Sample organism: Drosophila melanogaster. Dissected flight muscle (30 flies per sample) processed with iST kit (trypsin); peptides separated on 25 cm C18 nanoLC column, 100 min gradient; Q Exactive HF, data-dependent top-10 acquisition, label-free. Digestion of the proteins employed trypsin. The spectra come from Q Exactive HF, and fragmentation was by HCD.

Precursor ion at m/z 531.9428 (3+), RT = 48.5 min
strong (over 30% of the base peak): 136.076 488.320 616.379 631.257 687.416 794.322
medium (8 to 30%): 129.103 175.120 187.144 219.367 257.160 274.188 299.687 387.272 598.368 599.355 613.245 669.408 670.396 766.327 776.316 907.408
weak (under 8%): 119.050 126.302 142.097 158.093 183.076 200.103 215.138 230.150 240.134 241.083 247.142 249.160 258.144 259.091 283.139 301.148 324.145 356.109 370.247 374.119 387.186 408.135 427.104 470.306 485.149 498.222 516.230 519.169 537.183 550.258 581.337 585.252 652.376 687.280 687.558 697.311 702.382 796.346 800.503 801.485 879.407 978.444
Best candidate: KEEEDYIAQTLVR
Assignment confidence: 0.99
Theoretical neutral mass: 1592.8046 Da; Error: +1.2 ppm; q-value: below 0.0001; Measured neutral mass: 1592.807 Da; Order taken from the database: K1-E2
Fragment annotation:
136.076  Y immonium
158.093  y1-NH3
175.120  y1
187.144  int. TL-CO
200.103  int. AQ
215.138  int. TL
230.150  a2
240.134  b2-H2O
241.083  int. EE-H2O
257.160  y2-NH3
258.144  b2
259.091  int. EE
274.188  y2
299.687  y5-H2O++
356.109  int. EED-H2O
370.247  y3-NH3
374.119  int. EED
387.186  b3
387.272  y3
470.306  y4-H2O
488.320  y4
498.222  b4-H2O
516.230  b4
537.183  int. EEDY
598.368  y5-H2O
599.355  y5-NH3
613.245  b5-H2O
616.379  y5
631.257  b5
669.408  y6-H2O
687.416  y6
766.327  a6
776.316  b6-H2O
794.322  b6
800.503  y7
879.407  a7
907.408  b7
978.444  b8